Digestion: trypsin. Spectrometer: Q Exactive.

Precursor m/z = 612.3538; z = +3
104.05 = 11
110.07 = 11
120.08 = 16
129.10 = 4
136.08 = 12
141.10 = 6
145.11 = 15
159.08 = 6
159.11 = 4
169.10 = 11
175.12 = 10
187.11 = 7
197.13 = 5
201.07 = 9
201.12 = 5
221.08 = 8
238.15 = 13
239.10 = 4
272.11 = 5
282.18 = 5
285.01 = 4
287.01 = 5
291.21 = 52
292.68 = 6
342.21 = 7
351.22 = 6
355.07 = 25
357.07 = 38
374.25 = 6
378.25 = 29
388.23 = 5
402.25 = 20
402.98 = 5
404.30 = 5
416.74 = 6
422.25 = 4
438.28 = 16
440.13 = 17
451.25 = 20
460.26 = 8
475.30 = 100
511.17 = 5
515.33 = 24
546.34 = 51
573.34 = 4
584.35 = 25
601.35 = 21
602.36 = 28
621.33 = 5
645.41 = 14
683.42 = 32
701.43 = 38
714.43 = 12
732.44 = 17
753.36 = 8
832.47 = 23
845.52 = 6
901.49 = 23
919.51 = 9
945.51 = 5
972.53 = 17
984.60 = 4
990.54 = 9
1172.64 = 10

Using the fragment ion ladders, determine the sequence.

The precursor has m/z 612.3538 and charge 3+, which gives a neutral mass of 1834.040 Da.

y ions in order from the C-terminus, measured from water plus a proton (19.018):
y1 291.21: +272.19 = K(+144.10)
y2 378.25: +87.04 = S
y3 475.30: +97.05 = P
y4 546.34: +71.04 = A
y5 645.41: +99.07 = V
y6 732.44: +87.03 = S
y7 845.52: +113.08 = L/I
The gap from the last y ion to the whole peptide (MH+) is 989.53, which corresponds to residues not identified by this step

b-ion ladder, read starting at the N-terminus, from a single proton (1.007):
b 402.25: +401.24 = perhaps R + T, after taking off the terminal +144.10 (order unknown)
b 515.33: +113.08 = L/I
b 602.36: +87.03 = S
b 701.43: +99.07 = V
b 832.47: +131.04 = M
b 919.51: +87.04 = S
b 990.54: +71.03 = A

The steps fix <gap 401.24>LSVMSALSVAPSK[+144.1021], where a mass stands for residues that they leave open. L = Leu or Ile.

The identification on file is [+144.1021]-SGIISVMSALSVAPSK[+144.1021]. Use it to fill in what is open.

Gap 401.24 -> [+144.1021]-SGI (401.240)
Total: 1834.048 Da calculated, 1834.040 Da from the precursor.

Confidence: 99%
Ion assignments: y1 +K[+144.1021] 291.21, y2 +S 378.25, y3 +P 475.30, y3^2 238.15, y4 +A 546.34, y5 +V 645.41, y6 +S 732.44, y7 +L 845.52, b3 +[+144.1021]-SGI 402.25, b4 +I 515.33, b5 +S 602.36, b6 +V 701.43, b7 +M 832.47, b8 +S 919.51, b9 +A 990.54, y6-18 714.43, b5-18 584.35, b6-18 683.42, b8-18 901.49, b9-18 972.53, b11-18 1172.64, a3 374.25, internal AP-28 141.10, internal SA 159.08, internal SV-28 159.11, internal AP 169.10, internal SV 187.11, internal IS 201.12, immonium M 104.05, intact tag 145.11